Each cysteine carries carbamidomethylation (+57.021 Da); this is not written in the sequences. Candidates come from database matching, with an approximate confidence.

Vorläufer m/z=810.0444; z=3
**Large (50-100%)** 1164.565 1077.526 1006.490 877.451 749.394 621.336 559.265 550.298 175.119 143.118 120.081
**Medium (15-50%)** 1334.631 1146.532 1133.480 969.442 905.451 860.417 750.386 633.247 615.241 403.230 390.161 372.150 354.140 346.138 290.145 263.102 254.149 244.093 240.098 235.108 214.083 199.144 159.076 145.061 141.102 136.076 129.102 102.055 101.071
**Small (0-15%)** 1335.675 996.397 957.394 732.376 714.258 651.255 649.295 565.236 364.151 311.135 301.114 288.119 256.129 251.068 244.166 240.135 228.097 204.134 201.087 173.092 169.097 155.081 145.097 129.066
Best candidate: SGSSASSSPASTSGLSAEQQAFLDR
Reliability: very high, 99%
Chemical formula: C98H158N30O42; Calculated mass: 2427.1150 Da; Intensity explained: 58%; Backbone bonds with an ion: 13 of 24; Protein's organism: Chlorella vulgaris; Precursor neutral mass: 2427.111 Da; Order not fixed by the main ion series: S1-G2, S3-A5, P9-L15
Fragment matches: {"175.119": "y1+", "290.145": "y2+", "403.230": "y3+", "550.298": "y4+", "621.336": "y5+", "749.394": "y6+", "877.451": "y7+", "1006.490": "y8+", "1077.526": "y9+", "1164.565": "y10+", "145.061": "b2+", "390.161": "b5+", "651.255": "b8+", "860.417": "y7-NH3+", "214.083": "b3-H2O+", "301.114": "b4-H2O+", "372.150": "b5-H2O+", "633.247": "b8-H2O+", "1133.480": "b14-H2O+", "141.102": "int. PA-CO", "159.076": "int. SA", "169.097": "int. PA", "173.092": "int. AE-CO", "201.087": "int. AE", "256.129": "int. SPA", "288.119": "int. SAE", "101.071": "immonium Q", "102.055": "immonium E", "120.081": "immonium F"}

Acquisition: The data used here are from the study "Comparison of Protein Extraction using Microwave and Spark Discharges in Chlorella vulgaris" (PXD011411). The analysed material came from Chlorella vulgaris. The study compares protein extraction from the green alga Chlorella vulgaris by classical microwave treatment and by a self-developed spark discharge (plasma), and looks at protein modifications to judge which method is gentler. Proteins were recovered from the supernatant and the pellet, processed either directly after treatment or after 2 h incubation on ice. Pellets bead-homogenised in TRIS/NaCl/TCEP buffer with CHAPS rinse; acetone precipitation, TCEP reduction, iodoacetamide alkylation, trypsin digestion, C18 stage-tip desalting; nano-LC reversed-phase C18 245 min gradient on Q Exactive, DDA Top10 HCD, label-free. Recorded for this sample: material: whole cells; treatment: spark discharge; extract: pellet; time: directly processed. Proteins were cut into peptides with trypsin. For these measurements the instrument was Q Exactive and fragmentation was done by HCD.